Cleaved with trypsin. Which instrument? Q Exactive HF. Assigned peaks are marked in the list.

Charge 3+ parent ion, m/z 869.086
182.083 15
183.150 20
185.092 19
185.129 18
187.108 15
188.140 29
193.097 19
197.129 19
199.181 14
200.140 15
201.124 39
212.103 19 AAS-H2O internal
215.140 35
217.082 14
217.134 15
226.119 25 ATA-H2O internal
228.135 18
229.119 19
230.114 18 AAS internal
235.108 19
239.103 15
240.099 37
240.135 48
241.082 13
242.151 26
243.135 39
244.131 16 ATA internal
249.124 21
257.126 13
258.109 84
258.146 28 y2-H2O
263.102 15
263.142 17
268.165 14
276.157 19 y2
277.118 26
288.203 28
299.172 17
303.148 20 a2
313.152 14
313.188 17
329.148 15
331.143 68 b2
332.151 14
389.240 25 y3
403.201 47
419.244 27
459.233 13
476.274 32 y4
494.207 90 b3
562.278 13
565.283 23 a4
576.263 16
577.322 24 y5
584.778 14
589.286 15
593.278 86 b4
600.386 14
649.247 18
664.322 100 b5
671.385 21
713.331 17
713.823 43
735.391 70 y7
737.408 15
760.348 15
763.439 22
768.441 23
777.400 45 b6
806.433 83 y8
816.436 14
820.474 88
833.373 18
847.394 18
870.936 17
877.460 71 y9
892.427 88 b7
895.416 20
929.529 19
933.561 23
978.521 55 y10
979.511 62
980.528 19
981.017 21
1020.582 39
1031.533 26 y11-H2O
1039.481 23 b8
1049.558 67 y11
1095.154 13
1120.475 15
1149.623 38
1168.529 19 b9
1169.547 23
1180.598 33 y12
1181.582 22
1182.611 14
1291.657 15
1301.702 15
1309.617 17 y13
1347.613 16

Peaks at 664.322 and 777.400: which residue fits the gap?
The difference is 113.078, which corresponds to leucine or isoleucine (L/I), residue mass 113.084.

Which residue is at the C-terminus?
The residue is lysine (K).

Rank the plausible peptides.
[+57.0215]-LC[+57.0215]YVALDFEQEMATAAASTSLEK (0.90)

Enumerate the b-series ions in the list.
b2, b3, b4, b5, b6, b7, b8 and b9.